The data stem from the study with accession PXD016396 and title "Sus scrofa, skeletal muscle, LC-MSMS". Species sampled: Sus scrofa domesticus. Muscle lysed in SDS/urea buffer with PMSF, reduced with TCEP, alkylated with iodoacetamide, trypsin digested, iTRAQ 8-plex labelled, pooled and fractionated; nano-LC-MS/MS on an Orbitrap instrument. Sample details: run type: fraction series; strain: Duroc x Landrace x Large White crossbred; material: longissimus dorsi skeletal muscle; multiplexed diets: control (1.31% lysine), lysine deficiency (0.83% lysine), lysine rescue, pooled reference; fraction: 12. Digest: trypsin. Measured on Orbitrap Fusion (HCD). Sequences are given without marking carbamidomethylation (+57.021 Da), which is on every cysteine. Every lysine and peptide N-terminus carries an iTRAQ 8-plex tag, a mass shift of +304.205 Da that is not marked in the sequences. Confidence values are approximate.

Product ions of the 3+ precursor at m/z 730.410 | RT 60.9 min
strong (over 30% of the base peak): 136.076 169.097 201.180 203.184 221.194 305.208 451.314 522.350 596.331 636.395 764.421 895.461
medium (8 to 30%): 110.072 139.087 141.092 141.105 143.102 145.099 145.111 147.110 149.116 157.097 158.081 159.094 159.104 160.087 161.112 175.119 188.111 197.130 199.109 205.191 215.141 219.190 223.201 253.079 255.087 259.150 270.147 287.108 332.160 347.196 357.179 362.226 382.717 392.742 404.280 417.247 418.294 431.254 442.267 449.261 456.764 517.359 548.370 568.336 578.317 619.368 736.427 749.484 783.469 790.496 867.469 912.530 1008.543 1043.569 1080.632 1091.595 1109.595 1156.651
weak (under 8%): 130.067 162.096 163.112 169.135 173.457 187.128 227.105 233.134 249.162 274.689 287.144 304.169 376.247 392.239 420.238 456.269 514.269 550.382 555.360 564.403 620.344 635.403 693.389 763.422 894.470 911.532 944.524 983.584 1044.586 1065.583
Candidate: GSFPAMITPAYLNAK - high
Modifications: only the fixed ones
Calculated monoisotopic mass: 2188.2176 Da
Cleavages seen: 14 of 14
Measured neutral mass: 2188.208 Da
Residues whose order the peaks leave open: none
Labelled peaks: 136.08 [imm(Y)]; 332.16 [int(SFP)]; 362.23 [b(1)+]; 431.25 [b(2)-H2O+]; 449.26 [b(2)+]; 451.31 [y(1)+]; 514.27 [int(PAMIT)]; 522.35 [y(2)+]; 568.34 [a(3)+]; 578.32 [b(3)-H2O+]; 596.33 [b(3)+]; 619.37 [y(3)-NH3+]; 636.40 [y(3)+]; 693.39 [b(4)+]; 736.43 [a(5)+]; 749.48 [y(4)+]; 764.42 [b(5)+]; 867.47 [a(6)+]; 895.46 [b(6)+]; 912.53 [y(5)+]; 983.58 [y(6)+]; 1008.54 [b(7)+]; 1080.63 [y(7)+]; 1091.60 [b(8)-H2O+]; 1109.60 [b(8)+]